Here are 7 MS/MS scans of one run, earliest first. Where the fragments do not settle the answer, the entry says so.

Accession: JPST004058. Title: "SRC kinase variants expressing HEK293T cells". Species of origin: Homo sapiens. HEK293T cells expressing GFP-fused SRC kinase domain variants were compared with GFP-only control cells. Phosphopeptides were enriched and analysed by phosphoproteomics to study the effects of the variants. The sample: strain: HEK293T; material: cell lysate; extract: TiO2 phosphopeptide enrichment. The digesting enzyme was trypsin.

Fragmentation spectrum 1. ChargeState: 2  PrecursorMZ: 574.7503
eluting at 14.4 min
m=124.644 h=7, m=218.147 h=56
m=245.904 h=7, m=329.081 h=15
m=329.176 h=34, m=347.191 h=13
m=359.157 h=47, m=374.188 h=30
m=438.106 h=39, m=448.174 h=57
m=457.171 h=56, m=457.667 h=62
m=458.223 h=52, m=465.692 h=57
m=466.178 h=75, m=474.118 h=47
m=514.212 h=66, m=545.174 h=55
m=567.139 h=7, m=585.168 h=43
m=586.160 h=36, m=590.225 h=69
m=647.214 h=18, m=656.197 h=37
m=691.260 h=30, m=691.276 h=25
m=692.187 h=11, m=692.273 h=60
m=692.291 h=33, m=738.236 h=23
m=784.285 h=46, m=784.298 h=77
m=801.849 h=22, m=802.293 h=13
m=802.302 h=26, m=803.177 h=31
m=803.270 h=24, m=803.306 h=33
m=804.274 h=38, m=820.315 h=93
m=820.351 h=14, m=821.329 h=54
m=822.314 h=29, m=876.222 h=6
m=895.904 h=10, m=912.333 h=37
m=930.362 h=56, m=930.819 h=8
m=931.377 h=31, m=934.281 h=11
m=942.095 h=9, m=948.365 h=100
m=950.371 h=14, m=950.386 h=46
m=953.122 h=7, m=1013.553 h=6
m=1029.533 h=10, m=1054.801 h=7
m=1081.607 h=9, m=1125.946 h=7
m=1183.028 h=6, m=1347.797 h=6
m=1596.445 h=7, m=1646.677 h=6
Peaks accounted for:
| m/z | ion |
|---|---|
| 218.147 | y2 +AK |
| 347.191 | y3 +E |
| 590.225 | y4 +Y[Phospho] |
| 691.276 | y5 +T |
| 820.315 | y6 +E |
| 948.365 | y7 +Q |
| 329.176 | b3 +SLQ |
| 458.223 | b4 +E |
| 802.302 | b6 +TY[Phospho] |
| 930.362 | y7-H2O |
| 465.692 | y7-H2O 2+ |
| 466.178 | y7-NH3 2+ |
| 784.285 | b6-H2O |
| 359.157 | internal-QET |
Plausible peptides:
  SLQETY[Phospho]EAK, confident, 99%
Modifications: phosphorylation on Y6; Precursor error: +5.4 ppm; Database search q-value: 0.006

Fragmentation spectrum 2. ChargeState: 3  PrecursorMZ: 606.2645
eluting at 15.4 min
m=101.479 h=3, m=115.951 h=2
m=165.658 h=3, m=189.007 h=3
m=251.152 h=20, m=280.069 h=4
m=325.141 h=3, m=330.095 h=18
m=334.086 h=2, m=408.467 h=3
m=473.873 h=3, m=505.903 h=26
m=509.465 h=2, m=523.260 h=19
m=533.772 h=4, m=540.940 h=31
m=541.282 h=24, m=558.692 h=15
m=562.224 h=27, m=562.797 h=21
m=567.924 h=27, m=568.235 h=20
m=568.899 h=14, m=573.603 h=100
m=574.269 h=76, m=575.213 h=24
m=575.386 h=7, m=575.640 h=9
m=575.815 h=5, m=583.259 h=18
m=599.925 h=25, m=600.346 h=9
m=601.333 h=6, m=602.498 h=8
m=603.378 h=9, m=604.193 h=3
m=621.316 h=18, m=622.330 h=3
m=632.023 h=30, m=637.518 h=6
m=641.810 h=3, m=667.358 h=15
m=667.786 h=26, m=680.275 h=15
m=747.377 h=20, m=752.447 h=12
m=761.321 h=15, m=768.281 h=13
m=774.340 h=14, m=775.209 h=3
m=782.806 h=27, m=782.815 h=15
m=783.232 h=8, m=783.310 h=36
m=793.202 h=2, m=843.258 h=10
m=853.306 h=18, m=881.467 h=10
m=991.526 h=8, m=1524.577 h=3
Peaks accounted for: none
Plausible peptides: no reliable match

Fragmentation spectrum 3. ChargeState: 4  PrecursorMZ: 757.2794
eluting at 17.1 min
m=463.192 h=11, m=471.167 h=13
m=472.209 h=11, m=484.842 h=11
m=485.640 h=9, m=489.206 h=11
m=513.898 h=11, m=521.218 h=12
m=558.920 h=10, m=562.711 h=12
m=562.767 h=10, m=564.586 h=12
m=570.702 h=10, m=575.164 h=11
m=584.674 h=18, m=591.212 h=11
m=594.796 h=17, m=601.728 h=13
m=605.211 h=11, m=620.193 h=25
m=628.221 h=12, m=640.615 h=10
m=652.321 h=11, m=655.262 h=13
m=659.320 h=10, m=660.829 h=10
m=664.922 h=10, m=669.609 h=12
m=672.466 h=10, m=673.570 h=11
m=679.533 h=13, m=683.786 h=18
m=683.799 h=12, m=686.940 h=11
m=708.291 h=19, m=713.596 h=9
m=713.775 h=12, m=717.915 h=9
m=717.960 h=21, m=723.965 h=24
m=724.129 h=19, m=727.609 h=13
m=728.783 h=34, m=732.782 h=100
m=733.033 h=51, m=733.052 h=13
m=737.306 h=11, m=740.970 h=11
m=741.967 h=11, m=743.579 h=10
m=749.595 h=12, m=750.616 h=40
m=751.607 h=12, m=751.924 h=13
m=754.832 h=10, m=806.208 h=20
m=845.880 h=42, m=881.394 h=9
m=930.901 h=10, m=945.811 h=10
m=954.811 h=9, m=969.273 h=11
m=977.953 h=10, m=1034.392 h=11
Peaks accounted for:
| m/z | ion |
|---|---|
| 594.796 | y10 2+ |
| 659.320 | y11 2+ +E |
| 845.880 | y14 2+ +DEE |
| 881.394 | y15 2+ +A |
| 969.273 | b7 |
| 732.782 | parent-H3PO4 4+ |
| 733.033 | parent-H3PO4 4+ M+1 |
Plausible peptides:
  GRS[Phospho]TDEY[Phospho]S[Phospho]EADEEEEEEEGKPSRK, doubtful, 10%
  GRS[Phospho]T[Phospho]DEYS[Phospho]EADEEEEEEEGKPSRK, doubtful, 10%
  GRS[Phospho]T[Phospho]DEY[Phospho]SEADEEEEEEEGKPSRK, doubtful, 5%

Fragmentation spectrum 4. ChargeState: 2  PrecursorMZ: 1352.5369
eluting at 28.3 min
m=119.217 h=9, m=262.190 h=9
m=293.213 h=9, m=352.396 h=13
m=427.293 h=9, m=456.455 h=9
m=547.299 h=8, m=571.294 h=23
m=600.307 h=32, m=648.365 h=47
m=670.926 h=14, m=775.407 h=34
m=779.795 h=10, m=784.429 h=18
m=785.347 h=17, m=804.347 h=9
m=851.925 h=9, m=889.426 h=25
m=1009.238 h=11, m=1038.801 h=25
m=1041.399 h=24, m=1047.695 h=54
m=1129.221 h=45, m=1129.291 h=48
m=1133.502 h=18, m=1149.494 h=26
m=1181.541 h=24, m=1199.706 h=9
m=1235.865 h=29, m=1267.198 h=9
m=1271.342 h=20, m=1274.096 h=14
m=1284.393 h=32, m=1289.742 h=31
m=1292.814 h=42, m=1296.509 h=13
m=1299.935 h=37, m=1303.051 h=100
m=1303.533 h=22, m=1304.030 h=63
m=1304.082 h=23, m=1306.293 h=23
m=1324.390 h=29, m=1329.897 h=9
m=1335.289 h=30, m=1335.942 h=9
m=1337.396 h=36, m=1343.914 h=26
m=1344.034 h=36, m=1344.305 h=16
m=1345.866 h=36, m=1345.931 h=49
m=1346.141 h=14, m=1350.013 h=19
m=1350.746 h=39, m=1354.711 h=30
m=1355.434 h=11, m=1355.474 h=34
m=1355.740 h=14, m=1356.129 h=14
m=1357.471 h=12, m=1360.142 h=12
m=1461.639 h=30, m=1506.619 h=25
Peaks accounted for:
| m/z | ion |
|---|---|
| 889.426 | y9 |
| 1133.502 | y11 +ED |
| 1506.619 | y14 +EDE |
| 1303.051 | parent-H3PO4 2+ |
Plausible peptides:
  S[Phospho]LGKDGSLEDDEDEEDDLDEGVGGK via the M+1 peak, tentative, 60%

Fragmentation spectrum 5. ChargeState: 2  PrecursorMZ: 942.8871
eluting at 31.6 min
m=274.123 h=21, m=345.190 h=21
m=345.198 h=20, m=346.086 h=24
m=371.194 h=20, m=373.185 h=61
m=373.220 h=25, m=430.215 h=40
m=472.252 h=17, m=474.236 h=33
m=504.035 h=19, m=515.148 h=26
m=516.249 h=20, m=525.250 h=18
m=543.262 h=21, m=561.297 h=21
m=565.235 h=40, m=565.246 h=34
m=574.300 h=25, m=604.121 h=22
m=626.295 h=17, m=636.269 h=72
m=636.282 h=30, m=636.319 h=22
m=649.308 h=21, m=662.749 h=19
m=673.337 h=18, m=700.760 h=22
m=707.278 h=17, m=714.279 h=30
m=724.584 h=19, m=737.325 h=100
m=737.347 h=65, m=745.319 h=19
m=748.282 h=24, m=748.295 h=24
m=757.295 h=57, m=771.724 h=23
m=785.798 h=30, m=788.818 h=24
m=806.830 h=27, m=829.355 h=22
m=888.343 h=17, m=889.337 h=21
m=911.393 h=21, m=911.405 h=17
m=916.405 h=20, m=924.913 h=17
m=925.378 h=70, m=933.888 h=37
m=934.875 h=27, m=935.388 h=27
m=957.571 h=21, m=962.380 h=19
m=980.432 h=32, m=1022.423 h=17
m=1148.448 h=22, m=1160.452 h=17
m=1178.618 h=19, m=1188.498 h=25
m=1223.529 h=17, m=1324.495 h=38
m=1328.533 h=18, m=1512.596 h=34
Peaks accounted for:
| m/z | ion |
|---|---|
| 565.235 | y4 |
| 636.282 | y5 +A |
| 737.325 | y6 +T |
| 980.432 | y8 +GW |
| 1324.495 | y10 +TY[Phospho] |
| 662.749 | y10 2+ |
| 1512.596 | y12 +TS |
| 274.123 | b2 +C[Carbamidomethyl]I |
| 373.185 | b3 +V |
| 474.236 | b4 +T |
| 962.380 | b8 |
| 1148.448 | b9 +W |
| 748.282 | y12-NH3 2+ |
| 543.262 | b5-H2O |
| 345.198 | a3 |
| 933.888 | parent-H2O 2+ |
Plausible peptides:
  C[Carbamidomethyl]IVTSTY[Phospho]GWTANM[Oxidation]ER, fairly confident, 95%
Modifications: carbamidomethylation on C1, phosphorylation on Y7 and oxidation on M13; Precursor error: +0.7 ppm

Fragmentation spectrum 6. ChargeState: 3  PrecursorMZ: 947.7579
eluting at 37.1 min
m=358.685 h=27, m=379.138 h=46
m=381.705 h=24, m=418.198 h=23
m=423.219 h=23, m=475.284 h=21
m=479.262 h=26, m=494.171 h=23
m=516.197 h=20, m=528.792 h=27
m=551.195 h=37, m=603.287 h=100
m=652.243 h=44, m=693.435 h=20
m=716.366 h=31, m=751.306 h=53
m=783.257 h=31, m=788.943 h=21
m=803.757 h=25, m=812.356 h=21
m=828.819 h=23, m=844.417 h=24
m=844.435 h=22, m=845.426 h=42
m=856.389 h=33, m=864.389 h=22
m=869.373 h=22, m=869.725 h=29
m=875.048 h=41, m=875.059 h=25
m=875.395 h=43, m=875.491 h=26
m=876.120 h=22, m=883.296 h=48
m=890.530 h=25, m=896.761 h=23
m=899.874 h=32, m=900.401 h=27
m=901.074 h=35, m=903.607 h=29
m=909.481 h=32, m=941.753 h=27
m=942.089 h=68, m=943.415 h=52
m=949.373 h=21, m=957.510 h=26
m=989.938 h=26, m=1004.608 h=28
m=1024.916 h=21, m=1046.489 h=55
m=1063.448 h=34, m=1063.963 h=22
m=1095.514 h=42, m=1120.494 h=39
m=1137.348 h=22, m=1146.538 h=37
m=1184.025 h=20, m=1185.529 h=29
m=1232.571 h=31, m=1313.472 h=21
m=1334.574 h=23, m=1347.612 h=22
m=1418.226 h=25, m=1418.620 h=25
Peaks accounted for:
| m/z | ion |
|---|---|
| 418.198 | y3 +DQR |
| 603.287 | y5 +QG |
| 716.366 | y6 +L |
| 358.685 | y6 2+ |
| 844.435 | y7 +Q |
| 957.510 | y8 +I |
| 479.262 | y8 2+ |
| 528.792 | y9 2+ +V |
| 856.389 | y14 2+ |
| 1095.514 | y18 2+ |
| 875.048 | y22 3+ |
| 1347.612 | y23 2+ +A |
| 379.138 | b3 +FAC[Carbamidomethyl] |
| 494.171 | b4 +N[Deamidated] |
| 551.195 | b5 +G |
| 652.243 | b6 +T |
| 751.306 | b7 +V |
| 864.389 | b8 +I |
| 828.819 | b14 2+ |
| 1063.448 | b18 2+ |
| 1184.025 | b20 2+ +LQ |
| 941.753 | parent-H2O 3+ |
| 942.089 | parent-NH3 3+ |
Plausible peptides:
  FAC[Carbamidomethyl]N[Deamidated]GTVIEHPEY[Phospho]GEVIQLQGDQR, leaning, 80%

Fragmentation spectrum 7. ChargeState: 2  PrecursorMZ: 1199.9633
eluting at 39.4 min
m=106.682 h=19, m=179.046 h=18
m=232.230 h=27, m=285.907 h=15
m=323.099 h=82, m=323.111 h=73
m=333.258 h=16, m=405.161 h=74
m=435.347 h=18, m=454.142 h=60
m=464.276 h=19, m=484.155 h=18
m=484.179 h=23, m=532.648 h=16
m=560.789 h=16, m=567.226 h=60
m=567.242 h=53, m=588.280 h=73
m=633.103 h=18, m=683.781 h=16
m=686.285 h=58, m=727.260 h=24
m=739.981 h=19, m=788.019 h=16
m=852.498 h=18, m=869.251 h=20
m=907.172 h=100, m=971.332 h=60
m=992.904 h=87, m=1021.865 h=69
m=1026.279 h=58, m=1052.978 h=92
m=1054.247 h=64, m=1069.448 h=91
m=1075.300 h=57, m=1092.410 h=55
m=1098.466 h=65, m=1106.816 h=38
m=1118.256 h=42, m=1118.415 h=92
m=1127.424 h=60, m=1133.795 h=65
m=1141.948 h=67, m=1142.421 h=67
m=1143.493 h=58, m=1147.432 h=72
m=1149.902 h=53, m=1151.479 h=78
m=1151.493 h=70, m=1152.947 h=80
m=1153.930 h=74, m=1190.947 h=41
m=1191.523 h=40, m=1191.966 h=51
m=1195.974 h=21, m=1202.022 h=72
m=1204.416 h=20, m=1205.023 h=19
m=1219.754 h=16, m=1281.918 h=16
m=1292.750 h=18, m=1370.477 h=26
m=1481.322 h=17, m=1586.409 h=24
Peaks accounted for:
| m/z | ion |
|---|---|
| 323.099 | y3 +C[Carbamidomethyl]GS |
| 454.142 | y4 +M |
| 567.226 | y5 +L |
| 727.260 | y6 +C[Carbamidomethyl] |
| 971.332 | y8 +DE |
| 1127.424 | y9 +R |
| 1142.421 | y19 2+ |
| 588.280 | b6 |
| 1118.415 | b18 2+ |
| 1069.448 | b18-H3PO4 2+ |
| 1190.947 | parent-NH3 2+ |
| 405.161 | internal-C[Carbamidomethyl]LM |
Plausible peptides:
  NTAAMVC[Carbamidomethyl]S[Phospho]LENRDEC[Carbamidomethyl]LMC[Carbamidomethyl]GS via the M+1 peak, tentative, 40%
  NTAAMVC[Carbamidomethyl]S[Phospho]LEN[Deamidated]RDEC[Carbamidomethyl]LMC[Carbamidomethyl]GS, doubtful, 10%